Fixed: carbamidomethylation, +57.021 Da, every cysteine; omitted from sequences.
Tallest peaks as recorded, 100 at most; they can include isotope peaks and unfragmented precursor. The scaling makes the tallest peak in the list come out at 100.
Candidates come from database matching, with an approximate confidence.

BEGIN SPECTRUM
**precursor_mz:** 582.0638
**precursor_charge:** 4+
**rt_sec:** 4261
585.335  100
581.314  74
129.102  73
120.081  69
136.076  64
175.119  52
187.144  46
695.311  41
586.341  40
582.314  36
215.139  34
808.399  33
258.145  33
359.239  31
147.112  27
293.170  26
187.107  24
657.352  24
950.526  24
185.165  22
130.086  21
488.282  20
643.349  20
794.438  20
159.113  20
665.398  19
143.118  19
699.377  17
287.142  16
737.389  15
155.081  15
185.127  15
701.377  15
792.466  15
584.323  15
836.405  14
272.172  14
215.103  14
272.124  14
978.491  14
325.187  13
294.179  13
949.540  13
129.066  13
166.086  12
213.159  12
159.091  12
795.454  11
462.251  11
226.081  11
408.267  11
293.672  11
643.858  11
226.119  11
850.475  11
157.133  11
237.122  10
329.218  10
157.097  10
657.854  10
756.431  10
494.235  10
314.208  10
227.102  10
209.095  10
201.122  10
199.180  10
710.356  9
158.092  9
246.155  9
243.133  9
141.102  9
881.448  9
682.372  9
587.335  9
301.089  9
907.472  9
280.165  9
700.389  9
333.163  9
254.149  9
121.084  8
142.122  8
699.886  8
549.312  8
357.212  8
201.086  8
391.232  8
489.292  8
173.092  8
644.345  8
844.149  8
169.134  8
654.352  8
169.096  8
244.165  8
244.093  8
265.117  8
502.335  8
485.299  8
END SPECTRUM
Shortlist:
  KKVDAIHPGYGFLAENPELAR, probability 0.99
Calculated monoisotopic mass: 2324.2277 Da; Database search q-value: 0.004; Stretches of unproven order: V3-H7, P8-F12, L13-E15
Peak identities: y(5) 585.335; b(2)++ 129.102; Imm-F 120.081; Imm-Y 136.076; y(1) 175.119; y(5) isotope 586.341; y(3) 359.239; y(5)++ 293.170; b(12)++ 657.352; y(4) 488.282; y(6) 699.377; b(7) 792.466; y(5)++ isotope 293.672; b(12)++ isotope 657.854; y(1)-NH3 158.092; y(2) 246.155; y(8)-H2O 881.448; Imm-F isotope 121.084

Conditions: A chain-elongating enrichment culture dominated by Clostridium kluyveri was grown in batch bioreactors with ethanol as the only substrate (or with added acetate or butyrate) to test whether the catabolic stoichiometry shifts, for example to direct ethanol-to-hexanoate conversion. Whole-cell shotgun proteomics compared biomass from the inoculum with samples taken at the start of later metabolic phases of the ethanol-only batch, each injected in technical replicate. Recorded for this sample: organism: Clostridium kluyveri-dominated enrichment culture; material: cell pellet; medium: mineral medium. Digestion: trypsin. The spectra come from Q Exactive, and fragmentation was by HCD.